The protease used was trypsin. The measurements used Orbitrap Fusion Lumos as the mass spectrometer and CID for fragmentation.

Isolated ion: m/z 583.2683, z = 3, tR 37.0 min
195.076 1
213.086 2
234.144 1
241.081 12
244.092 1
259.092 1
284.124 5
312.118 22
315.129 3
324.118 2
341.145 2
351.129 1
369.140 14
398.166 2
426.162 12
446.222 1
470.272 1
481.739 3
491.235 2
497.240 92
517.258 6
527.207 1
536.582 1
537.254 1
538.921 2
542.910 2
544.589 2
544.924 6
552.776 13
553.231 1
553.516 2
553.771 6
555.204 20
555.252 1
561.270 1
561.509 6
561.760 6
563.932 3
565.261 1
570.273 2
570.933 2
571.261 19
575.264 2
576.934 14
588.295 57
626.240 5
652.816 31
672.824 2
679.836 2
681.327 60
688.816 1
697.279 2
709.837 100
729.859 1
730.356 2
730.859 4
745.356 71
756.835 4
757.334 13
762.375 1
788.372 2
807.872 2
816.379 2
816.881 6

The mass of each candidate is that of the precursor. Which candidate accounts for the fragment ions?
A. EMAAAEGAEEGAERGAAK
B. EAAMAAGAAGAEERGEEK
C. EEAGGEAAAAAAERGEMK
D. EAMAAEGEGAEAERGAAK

C, which is EEAGGEAAAAAAERGEMK. Matched b and y ions stand at 0 for A, 0 for B, 10 for C and 0 for D.

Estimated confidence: very strong
Assignments: b_2-18 (241.081), int GGE (244.092), b_2 (259.092), b_3-18 (312.118), int EAGG (315.129), b_4-18 (369.140), b_5-18 (426.162), y_8^2 (446.222), y_9^2 (481.739), y_16^3 (497.240), y_10^2 (517.258), y_11^2 (552.776), b_6-18 (555.204), y_12^2 (588.295), b_7-18 (626.240), y_13^2 (652.816), y_14^2 (681.327), b_8-18 (697.279), y_15^2 (709.837), y_16^2 (745.356)